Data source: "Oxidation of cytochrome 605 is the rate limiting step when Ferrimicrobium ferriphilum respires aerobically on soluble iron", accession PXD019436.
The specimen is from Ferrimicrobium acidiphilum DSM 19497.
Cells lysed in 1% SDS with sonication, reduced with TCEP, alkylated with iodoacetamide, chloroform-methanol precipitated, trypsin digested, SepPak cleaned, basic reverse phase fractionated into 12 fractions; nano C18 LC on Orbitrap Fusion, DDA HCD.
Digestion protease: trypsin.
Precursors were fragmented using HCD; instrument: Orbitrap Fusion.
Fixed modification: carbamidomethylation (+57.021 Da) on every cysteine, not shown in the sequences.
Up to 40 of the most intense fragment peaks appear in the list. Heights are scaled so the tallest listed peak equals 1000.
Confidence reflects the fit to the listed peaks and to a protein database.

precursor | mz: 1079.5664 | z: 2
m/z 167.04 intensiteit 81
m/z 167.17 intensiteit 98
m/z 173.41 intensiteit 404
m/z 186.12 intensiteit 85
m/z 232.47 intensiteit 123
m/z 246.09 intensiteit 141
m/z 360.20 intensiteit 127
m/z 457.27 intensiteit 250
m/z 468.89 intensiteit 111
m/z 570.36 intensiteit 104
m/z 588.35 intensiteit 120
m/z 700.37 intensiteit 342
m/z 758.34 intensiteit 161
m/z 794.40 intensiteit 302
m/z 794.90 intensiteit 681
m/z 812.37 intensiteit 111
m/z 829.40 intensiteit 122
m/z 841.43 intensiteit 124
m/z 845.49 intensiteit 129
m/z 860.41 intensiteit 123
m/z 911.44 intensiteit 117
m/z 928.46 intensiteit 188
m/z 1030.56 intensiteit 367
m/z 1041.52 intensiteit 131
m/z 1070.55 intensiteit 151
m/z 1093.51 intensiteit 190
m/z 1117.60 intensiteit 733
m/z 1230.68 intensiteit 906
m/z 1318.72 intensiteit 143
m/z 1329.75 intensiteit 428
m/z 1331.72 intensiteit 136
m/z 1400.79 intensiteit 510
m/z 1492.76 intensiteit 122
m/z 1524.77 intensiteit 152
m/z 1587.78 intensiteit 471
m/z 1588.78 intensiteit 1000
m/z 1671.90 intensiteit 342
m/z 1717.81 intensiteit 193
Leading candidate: MNIQGDVAVISGGASGLGLATAR
Estimated probability: 90%
Molecular formula: C90H156N28O31S
Precursor mass error: -1.4 ppm
Matched intensity: 45%
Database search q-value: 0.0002
Source protein: 3-oxoacyl-[acyl-carrier-protein] reductase FabG (fabG1, A0A0D8FXX1)
Neutral mass: 2157.118 Da
Order not fixed by the main ion series: M1-N2, I3-Q4, G5-V7, G12-A14, S15-L17, G18-R23
Ion assignments: b2 at 246.09, y6 at 588.35, b7 at 758.34, b8-NH3 at 812.37, b8 at 829.40, y9 at 845.49, b9-NH3 at 911.44, b9 at 928.46, y12 at 1030.56, precursor-H2O²⁺ at 1070.55, y13 at 1117.60, y14 at 1230.68, y15 at 1329.75, y16 at 1400.79, y19 at 1671.90